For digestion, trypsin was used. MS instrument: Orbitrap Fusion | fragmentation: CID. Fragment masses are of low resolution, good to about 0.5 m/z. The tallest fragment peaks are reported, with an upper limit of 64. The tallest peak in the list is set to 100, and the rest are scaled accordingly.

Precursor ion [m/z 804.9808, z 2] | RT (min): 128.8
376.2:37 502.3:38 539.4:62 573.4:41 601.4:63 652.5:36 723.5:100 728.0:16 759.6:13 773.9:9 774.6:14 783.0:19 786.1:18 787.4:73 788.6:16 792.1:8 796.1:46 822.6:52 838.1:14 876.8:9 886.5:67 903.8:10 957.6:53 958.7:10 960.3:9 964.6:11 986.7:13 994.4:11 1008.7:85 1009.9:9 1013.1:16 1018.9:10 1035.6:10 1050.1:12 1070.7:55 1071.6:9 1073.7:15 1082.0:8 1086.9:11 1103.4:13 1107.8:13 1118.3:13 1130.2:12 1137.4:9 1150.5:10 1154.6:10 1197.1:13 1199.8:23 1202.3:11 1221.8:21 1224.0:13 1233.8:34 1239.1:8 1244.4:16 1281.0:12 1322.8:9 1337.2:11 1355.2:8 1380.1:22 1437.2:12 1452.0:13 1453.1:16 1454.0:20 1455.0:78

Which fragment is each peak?
376.2 (y1), 502.3 (b3), 539.4 (y2), 573.4 (a4), 601.4 (b4), 652.5 (y3), 723.5 (y4), 787.4 (b5), 788.6 (b5 iso1), 796.1 (parent-18^2), 822.6 (y5), 886.5 (b6), 957.6 (b7), 958.7 (b7 iso1), 1008.7 (y6), 1009.9 (y6 iso1), 1070.7 (b8), 1071.6 (b8 iso1), 1107.8 (y7), 1221.8 (y8), 1233.8 (b9), 1322.8 (y9)

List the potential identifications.
1. [TMT6plex]-GTNVWVALYK[TMT6plex] 0.99

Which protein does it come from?
Collagen alpha-2(VIII) chain (COL8A2, P25067), residues 630 to 639.